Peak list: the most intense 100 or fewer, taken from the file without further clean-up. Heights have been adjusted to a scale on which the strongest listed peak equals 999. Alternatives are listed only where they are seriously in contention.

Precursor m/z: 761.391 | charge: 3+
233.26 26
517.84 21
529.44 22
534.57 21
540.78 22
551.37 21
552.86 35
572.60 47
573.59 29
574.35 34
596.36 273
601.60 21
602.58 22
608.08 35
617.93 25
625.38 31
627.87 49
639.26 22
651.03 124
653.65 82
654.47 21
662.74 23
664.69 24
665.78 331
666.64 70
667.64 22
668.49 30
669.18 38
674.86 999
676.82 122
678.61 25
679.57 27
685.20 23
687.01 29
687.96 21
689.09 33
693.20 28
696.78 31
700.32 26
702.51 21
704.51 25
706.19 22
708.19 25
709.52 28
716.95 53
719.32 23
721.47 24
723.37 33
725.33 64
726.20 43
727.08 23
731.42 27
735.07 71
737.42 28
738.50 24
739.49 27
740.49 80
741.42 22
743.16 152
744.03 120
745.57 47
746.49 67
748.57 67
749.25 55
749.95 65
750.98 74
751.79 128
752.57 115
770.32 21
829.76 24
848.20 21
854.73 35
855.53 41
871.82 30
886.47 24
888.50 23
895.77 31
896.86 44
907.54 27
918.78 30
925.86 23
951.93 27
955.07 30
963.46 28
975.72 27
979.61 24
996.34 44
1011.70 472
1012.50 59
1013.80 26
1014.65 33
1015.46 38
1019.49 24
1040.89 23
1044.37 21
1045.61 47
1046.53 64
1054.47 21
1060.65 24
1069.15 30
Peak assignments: {"1011.70": "y18++", "674.86": "y18+++", "574.35": "b5", "737.42": "b6"}
Candidate peptides:
1. FLPSEYGTDVDYAKPLEPLK, probability 0.90
Monoisotopic mass: 2281.1518 Da
Matched intensity: 26%
Source protein: NmrA-like domain-containing protein (KP509_04G042100, A0A8T2USD5)
Residues whose order the peaks leave open: F1-L2, P3-E5, G7-K20

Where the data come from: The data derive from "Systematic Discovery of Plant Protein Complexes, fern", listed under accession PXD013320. Sample source (organism): Ceratopteris richardii. Sample details: run type: fraction series; material: frond extract; extract: native extract, size exclusion chromatography. The protein sample was treated with trypsin for digestion. Acquisition instrument: Orbitrap Fusion. Fragments were measured at unit resolution, so match them within 0.5 m/z.